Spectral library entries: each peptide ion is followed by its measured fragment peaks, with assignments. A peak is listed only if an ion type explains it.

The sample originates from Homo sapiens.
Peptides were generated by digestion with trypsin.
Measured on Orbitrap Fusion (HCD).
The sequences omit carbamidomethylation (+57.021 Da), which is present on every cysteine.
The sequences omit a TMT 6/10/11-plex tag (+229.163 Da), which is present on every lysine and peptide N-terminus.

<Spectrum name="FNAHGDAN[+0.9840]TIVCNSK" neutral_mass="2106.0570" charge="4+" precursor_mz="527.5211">
<productMz>120.080 133.043 230.169 260.107 270.107 275.081 288.118 350.193 360.682 376.275 378.702 427.210 427.704 436.215 445.295 463.306 471.735 491.279 520.242 529.248 534.324 560.324 562.322 570.765 577.349 579.771 627.310 636.317 671.377 699.379 719.371 720.358 737.380 756.392 871.424 942.460</productMz>
<h>0.03 0.35 0.36 0.03 0.03 0.05 0.03 0.17 0.09 0.38 0.15 0.04 0.03 1.00 0.05 0.48 0.54 0.13 0.05 0.51 0.08 0.21 0.39 0.77 0.46 0.51 0.09 0.11 0.06 0.25 0.04 0.25 0.28 0.03 0.09 0.08</h>
<ann>"Imm-F" "Imm-C(cam)" "cleaved tag" "internal VC" "internal AN[+0.9840]T-H2O" "internal CN" "internal AN[+0.9840]T" "b4++" "y4-NH3++" "y1" "b5++" "b6-H2O++" "b6-NH3++" "b6++" "y2-H2O" "y2" "b7++" "b2" "b8-H2O++" "b8++" "a3" "y3-NH3" "b3" "b9-H2O++" "y3" "b9++" "b10-H2O++" "b10++" "a4" "b4" "y4-H2O" "y4-NH3" "y4" "b5" "b6" "b7"</ann>
</Spectrum>
Confidence: almost certain, 99%

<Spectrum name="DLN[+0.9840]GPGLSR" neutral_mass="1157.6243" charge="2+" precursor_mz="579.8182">
<productMz>158.092 175.119 212.104 230.169 245.123 262.152 325.186 345.196 357.223 430.284 458.282 512.284 529.303 568.315 569.304 570.807 573.306 586.328 630.326 701.355 766.399 784.396 814.444 897.480</productMz>
<h>0.05 0.12 0.02 1.00 0.05 0.02 0.02 0.14 0.04 0.04 0.10 0.03 0.03 0.03 0.05 0.04 0.38 0.63 0.10 0.06 0.02 0.10 0.10 0.02</h>
<ann>"y1-NH3" "y1" "internal GPG" "cleaved tag" "y2-NH3" "y2" "internal GPGL" "b1" "y3-H2O" "a2" "b2" "y5-NH3" "y5" "y6-H2O" "y6-NH3" "precursor-H2O++" "b3" "y6" "b4" "y7" "b6-H2O" "b6" "y8" "b7"</ann>
</Spectrum>
Confidence: almost certain, 99%

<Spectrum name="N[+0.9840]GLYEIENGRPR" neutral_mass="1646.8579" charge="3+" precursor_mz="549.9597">
<productMz>136.075 158.092 175.118 230.170 254.160 255.144 272.171 291.658 293.112 300.172 328.170 345.196 364.693 402.216 411.243 421.234 457.213 468.267 485.290 485.753 487.306 515.301 544.285 567.287 582.309 599.334 643.824 650.372 652.340 678.364 688.847 710.363 711.351 728.377 737.371 779.412 807.407 824.441 841.464 920.483 953.477 970.502 1049.529 1116.541</productMz>
<h>1.00 0.06 0.29 0.69 0.03 0.17 0.35 0.05 0.10 0.27 0.03 0.67 0.05 0.15 0.03 0.21 0.03 0.11 0.07 0.05 0.23 0.67 0.07 0.06 0.25 0.13 0.04 0.14 0.42 0.49 0.03 0.08 0.33 0.18 0.03 0.17 0.57 0.18 0.10 0.06 0.14 0.06 0.05 0.07</h>
<ann>"Imm-Y" "y1-NH3" "y1" "cleaved tag" "y2-H2O" "y2-NH3" "y2" "y5-NH3++" "internal YE" "y5++" "internal NGR" "b1" "y6++" "b2" "y3-NH3" "y7++" "internal ENGR" "y4-NH3" "y4" "y8++" "a3" "b3" "precursor-NH3+++" "y9++" "y5-NH3" "y5" "y11-NH3++" "a4" "y11++" "b4" "b10++" "y6-H2O" "y6-NH3" "y6" "b11++" "a5" "b5" "y7-NH3" "y7" "b6" "y8-NH3" "y8" "b7" "y9-NH3"</ann>
</Spectrum>
Confidence: almost certain, 99%